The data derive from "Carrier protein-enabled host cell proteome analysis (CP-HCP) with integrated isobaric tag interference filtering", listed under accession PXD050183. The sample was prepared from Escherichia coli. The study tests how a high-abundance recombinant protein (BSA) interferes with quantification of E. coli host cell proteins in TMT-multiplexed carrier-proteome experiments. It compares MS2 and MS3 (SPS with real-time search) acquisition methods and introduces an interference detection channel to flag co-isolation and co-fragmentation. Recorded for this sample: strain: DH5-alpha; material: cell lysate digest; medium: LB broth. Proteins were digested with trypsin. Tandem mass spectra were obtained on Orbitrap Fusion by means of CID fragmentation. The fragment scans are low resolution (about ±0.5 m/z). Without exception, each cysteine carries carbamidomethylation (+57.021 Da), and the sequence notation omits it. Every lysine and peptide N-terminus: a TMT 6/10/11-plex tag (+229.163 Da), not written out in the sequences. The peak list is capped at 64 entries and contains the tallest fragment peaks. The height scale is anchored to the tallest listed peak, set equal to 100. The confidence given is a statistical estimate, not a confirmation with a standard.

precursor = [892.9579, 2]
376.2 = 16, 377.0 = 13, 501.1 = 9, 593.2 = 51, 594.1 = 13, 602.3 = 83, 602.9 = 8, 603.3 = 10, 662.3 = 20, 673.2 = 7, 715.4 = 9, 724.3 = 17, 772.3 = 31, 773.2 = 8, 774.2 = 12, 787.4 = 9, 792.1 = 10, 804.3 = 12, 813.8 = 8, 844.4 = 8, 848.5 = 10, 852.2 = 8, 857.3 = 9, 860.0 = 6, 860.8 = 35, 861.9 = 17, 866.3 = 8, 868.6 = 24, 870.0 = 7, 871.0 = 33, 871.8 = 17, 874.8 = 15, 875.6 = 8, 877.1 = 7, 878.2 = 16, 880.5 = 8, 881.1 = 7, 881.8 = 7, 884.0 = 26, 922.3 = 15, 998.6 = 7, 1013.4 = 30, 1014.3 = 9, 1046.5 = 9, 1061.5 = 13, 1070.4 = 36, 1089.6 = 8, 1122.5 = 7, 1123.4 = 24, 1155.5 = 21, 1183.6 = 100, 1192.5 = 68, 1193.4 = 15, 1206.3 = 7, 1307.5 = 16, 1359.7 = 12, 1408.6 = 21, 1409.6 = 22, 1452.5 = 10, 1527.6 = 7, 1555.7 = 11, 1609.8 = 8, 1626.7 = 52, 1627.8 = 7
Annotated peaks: 376.2 (y(1)) | 602.3 (y(3)) | 715.4 (y(4)) | 772.3 (y(5)) | 1061.5 (y(7)) | 1192.5 (y(8)) | 1307.5 (y(9)) | 1408.6 (y(10)) | 593.2 (b(3)) | 724.3 (b(4)) | 1013.4 (b(6)) | 1070.4 (b(7)) | 1183.6 (b(8)) | 1409.6 (b(10)) | 866.3 (b(5)-H2O) | 884.0 (precursor-H2O++) | 594.1 (b(3) iso1) | 773.2 (y(5) iso1) | 1014.3 (b(6) iso1) | 1193.4 (y(8) iso1)
Match: FTDMCEGLPEK (99%)
Bond coverage: 8 of 10
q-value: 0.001
Protein match: Galactoside O-acetyltransferase (lacA, P07464)
Taxon: Escherichia coli
Order not fixed by the main ion series: C5-E6, P9-E10